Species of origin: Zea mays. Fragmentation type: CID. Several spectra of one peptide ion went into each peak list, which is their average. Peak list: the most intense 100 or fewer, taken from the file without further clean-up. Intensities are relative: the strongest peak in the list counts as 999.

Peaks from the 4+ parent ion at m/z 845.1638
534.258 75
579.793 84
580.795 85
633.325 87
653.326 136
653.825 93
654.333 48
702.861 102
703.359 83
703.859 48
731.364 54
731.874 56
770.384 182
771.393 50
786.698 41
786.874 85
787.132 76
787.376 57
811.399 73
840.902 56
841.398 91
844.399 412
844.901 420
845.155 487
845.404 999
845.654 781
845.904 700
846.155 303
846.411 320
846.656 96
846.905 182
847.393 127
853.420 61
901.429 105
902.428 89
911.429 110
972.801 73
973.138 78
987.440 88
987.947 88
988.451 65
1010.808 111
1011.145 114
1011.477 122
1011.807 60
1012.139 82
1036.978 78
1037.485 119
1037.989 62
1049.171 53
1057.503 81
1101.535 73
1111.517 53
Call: FSIN[Deamidated]GKPIYHFVGTSTFSEYTVMHVGC[Carbamidomethyl]VAK (90%)
Chemical formula: C155H229N37O44S2
Theoretical neutral mass: 3376.6261 Da
Share of listed intensity explained: 65%
Cleavages seen: 11 of 29
Protein: Alcohol dehydrogenase 1 (ADH1, P00333)
Position in protein: 133-162
Organism: Zea mays
Labelled peaks: 845.40 -> precursor 4+ isotope | 845.65 -> precursor 4+ 2nd isotope | 845.90 -> precursor 4+ 3rd isotope | 845.16 -> precursor 4+ | 770.38 -> y7 | 653.33 -> b11 2+ | 1011.48 -> y27 3+ 2nd isotope | 1037.49 -> y19 2+ isotope | 1011.15 -> y27 3+ isotope | 1010.81 -> y27 3+ | 901.43 -> y8 | 702.86 -> b12 2+ | 653.83 -> b11 2+ isotope | 902.43 -> y8 isotope | 987.44 -> y18 2+ | 987.95 -> y18 2+ isotope | 633.33 -> y6 | 579.79 -> b10 2+ | 703.36 -> b12 2+ isotope | 1057.50 -> b19 2+ | 1036.98 -> y19 2+ | 534.26 -> y5 | 1101.54 -> y10 | 988.45 -> y18 2+ 2nd isotope | 1037.99 -> y19 2+ 2nd isotope | 1011.81 -> y27 3+ 3rd isotope | 840.90 -> precursor-NH3 4+ | 731.87 -> b13 2+ isotope | 731.36 -> b13 2+ | 771.39 -> y7 isotope | 654.33 -> b11 2+ 2nd isotope | 703.86 -> b12 2+ 2nd isotope